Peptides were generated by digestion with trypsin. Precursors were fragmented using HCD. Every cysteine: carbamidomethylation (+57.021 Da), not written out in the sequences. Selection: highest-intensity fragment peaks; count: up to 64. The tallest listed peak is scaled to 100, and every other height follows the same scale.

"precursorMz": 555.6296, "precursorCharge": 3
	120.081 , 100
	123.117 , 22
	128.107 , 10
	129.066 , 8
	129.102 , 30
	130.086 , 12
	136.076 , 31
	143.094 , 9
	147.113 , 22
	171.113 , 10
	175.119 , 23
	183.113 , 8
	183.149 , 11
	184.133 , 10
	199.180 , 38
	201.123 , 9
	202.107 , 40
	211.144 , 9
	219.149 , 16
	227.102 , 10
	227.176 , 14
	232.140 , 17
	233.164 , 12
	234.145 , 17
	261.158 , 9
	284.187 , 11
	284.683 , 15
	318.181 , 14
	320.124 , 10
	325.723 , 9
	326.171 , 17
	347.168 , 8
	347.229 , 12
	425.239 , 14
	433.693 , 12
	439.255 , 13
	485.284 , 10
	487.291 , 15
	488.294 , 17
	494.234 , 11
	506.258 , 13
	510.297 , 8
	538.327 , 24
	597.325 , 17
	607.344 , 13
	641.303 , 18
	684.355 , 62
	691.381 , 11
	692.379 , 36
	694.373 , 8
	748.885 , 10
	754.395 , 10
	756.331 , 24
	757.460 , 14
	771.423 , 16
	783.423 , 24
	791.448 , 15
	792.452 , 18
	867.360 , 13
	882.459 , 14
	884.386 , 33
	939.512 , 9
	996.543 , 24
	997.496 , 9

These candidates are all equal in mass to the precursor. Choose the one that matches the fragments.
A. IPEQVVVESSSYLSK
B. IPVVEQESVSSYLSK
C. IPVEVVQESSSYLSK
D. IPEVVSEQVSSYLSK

Candidate D. The b and y ion matches total 7 for A, 10 for B, 9 for C and 12 for D.

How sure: confident
Annotation: [(129.102, "y1-H2O"), (130.086, "y1-NH3"), (136.076, "Imm-Y"), (147.113, "y1"), (183.149, "a2"), (211.144, "b2"), (234.145, "y2"), (326.171, "internal PEV"), (347.229, "y3"), (425.239, "internal PEVV"), (439.255, "b4"), (510.297, "y4"), (538.327, "b5"), (597.325, "y5"), (607.344, "b6-H2O"), (684.355, "y6"), (754.395, "b7"), (783.423, "y7"), (882.459, "b8")]